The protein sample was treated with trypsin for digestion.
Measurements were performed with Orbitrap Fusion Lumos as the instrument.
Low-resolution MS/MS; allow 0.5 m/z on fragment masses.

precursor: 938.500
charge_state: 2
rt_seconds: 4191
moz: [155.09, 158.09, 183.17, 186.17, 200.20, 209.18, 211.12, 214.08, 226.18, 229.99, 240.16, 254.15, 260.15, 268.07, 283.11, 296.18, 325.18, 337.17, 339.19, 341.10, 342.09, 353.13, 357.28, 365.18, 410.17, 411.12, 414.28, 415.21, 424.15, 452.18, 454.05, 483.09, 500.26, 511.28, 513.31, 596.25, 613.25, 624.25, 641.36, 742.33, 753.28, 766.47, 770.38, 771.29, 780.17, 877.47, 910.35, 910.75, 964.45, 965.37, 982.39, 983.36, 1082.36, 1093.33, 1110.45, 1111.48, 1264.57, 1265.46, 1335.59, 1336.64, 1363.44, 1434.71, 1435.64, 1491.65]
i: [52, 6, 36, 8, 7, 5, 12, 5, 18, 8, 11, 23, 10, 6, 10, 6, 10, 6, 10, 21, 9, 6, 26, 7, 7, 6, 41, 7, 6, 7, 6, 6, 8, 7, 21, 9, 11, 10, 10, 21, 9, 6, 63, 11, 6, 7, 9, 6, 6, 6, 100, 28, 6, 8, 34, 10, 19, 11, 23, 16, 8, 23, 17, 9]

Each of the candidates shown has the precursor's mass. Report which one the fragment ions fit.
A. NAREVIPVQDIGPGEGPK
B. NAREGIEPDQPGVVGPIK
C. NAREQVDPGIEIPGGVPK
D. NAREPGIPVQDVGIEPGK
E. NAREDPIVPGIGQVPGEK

B, peptide NAREGIEPDQPGVVGPIK. The counts of b and y ions that match are 4 for A, 13 for B, 3 for C, 2 for D and 2 for E.

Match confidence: high, 99%
Interpreted peaks: [(158.09, "a2+"), (186.17, "b2+"), (260.15, "y2+"), (325.18, "b3-NH3+"), (339.19, "y3-H2O+"), (357.28, "y3+"), (414.28, "y4+"), (415.21, "y4+ M+1"), (454.05, "b4-NH3+"), (500.26, "a5+"), (511.28, "b5-NH3+"), (513.31, "y5+"), (613.25, "a6+"), (624.25, "b6-NH3+"), (641.36, "b6+"), (742.33, "a7+"), (753.28, "b7-NH3+"), (766.47, "y8+"), (770.38, "b7+"), (771.29, "b7+ M+1"), (877.47, "y9-NH3+"), (964.45, "b9-H2O+"), (982.39, "b9+"), (983.36, "b9+ M+1"), (1093.33, "b10-NH3+"), (1110.45, "b10+"), (1111.48, "b10+ M+1"), (1264.57, "b12+"), (1265.46, "b12+ M+1"), (1434.71, "a14+")]